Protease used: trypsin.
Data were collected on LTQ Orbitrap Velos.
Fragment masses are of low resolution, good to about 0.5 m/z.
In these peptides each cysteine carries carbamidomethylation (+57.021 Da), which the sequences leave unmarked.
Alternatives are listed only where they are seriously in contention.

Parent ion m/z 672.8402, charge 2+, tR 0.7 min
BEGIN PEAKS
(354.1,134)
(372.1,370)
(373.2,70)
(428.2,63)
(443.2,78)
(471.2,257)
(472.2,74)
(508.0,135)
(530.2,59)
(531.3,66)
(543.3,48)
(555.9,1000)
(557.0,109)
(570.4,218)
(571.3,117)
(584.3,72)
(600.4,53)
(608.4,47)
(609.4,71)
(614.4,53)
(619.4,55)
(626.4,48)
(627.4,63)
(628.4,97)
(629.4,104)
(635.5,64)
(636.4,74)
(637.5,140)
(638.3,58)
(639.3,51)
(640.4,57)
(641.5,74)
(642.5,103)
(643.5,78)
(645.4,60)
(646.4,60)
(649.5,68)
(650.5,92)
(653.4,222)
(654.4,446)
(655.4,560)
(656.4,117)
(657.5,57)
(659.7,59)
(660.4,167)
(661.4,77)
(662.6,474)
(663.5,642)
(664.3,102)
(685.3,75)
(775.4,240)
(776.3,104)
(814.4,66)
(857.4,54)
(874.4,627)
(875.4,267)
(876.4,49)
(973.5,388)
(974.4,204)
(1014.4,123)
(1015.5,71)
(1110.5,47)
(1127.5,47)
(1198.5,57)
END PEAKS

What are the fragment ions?
354.1 -> b(3)-18 | 372.1 -> b(3) | 373.2 -> b(3) isotope | 471.2 -> b(4) | 472.2 -> b(4) isotope | 508.0 -> b(9)(2+) | 531.3 -> y(5) | 555.9 -> y(10)(2+) | 570.4 -> b(5) | 628.4 -> y(11)-18(2+) | 637.5 -> y(11)(2+) | 660.4 -> y(6) | 661.4 -> y(6) isotope | 663.5 -> prec-18(2+) | 685.3 -> b(6) | 775.4 -> y(7) | 776.3 -> y(7) isotope | 814.4 -> b(7) | 874.4 -> y(8) | 875.4 -> y(8) isotope | 973.5 -> y(9) | 974.4 -> y(9) isotope | 1014.4 -> b(9) | 1015.5 -> b(9) isotope | 1127.5 -> b(10) | 1198.5 -> b(11)

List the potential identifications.
AYHVVDEAELAK
How sure: 99%

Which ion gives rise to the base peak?
Ion: y(10)(2+). m/z: 555.9. Corresponds to the last 10 residues (HVVDEAELAK), charge 2+.

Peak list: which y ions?
y5, y6, y7, y8, y9, y10 and y11.

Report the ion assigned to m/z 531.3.
m/z 531.3 is y(5): the last 5 residues (AELAK), charge 1+.

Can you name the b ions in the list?
b3, b4, b5, b6, b7, b9, b10 and b11.